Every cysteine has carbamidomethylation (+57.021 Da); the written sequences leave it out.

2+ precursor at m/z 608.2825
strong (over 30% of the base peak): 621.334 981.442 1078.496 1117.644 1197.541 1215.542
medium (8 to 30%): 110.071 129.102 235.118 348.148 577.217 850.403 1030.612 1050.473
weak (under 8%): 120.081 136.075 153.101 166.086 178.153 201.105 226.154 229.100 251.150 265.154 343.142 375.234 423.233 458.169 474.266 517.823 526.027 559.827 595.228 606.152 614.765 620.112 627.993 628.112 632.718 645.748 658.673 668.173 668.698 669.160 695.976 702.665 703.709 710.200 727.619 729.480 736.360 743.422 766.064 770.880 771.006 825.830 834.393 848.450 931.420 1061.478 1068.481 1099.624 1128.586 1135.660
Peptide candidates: {"HPMNDPTRTF": "99%"}
PTMs: none
Elemental formula: C52H78N16O16S
Share of listed intensity explained: 51%
Source protein: Glycosylated lysosomal membrane protein (GLMP, Q8WWB7)
Order taken from the database: P6-T7, R8-T9
Marked peaks: 166.09 -> y1 +F, 423.23 -> y3 +RT, 621.33 -> y5 +PT, 736.36 -> y6 +D, 850.40 -> y7 +N, 981.44 -> y8 +M, 1078.50 -> y9 +P, 235.12 -> b2 +HP, 595.23 -> b5 +MND, 1050.47 -> b9, 1061.48 -> y9-17, 348.15 -> b3-18, 577.22 -> b5-18, 931.42 -> b8-18, 201.11 -> int PM-28, 229.10 -> int PM, 343.14 -> int PMN, 458.17 -> int PMND, 110.07 -> imm H, 120.08 -> imm F

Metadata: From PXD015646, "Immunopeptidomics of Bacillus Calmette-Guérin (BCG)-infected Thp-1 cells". Digestion protocol: none (no protease). Run on Orbitrap Fusion Lumos.